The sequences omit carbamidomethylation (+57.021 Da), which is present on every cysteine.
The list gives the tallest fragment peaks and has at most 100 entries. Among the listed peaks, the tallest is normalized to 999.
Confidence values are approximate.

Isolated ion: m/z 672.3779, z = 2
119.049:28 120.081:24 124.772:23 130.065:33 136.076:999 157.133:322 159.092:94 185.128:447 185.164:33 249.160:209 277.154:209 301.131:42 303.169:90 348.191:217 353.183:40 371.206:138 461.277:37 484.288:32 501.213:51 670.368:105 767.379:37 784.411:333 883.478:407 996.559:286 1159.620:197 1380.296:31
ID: ALYLVNWIWR[+10.0083]
Reliability: 99%
PTMs: a heavy SILAC label on R10; Chemical formula: C61[13C]6H96N12[15N]4O13; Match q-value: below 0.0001; From protein: ER lumen protein-retaining receptor 2 (KDELR2, P33947); Protein positions: 160-169; Neutral mass: 1342.741 Da; Residues the ladder does not order: A1-L2
Peak assignments: y2 = 371.206, y3 = 484.288, y4 = 670.368, y5 = 784.411, y6 = 883.478, y7 = 996.559, b2 = 185.128, b3 = 348.191, b4 = 461.277, b9 = 1159.620, y5-NH3 = 767.379, a2 = 157.133, int(LY-CO) = 249.160, int(LY) = 277.154, imm. Y = 136.076, imm. W = 159.092

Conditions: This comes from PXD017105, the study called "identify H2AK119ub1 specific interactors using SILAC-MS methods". The biological source of the sample is Homo sapiens. Sample details: strain: HEK293T; material: nuclear extract pull-down; extract: mononucleosome pull-down, in-gel digest; bait: H2AK119ub1 mononucleosome and unmodified H2A mononucleosome mixed. The digestion used trypsin. Fragmentation was carried out by HCD, with Q Exactive as the instrument.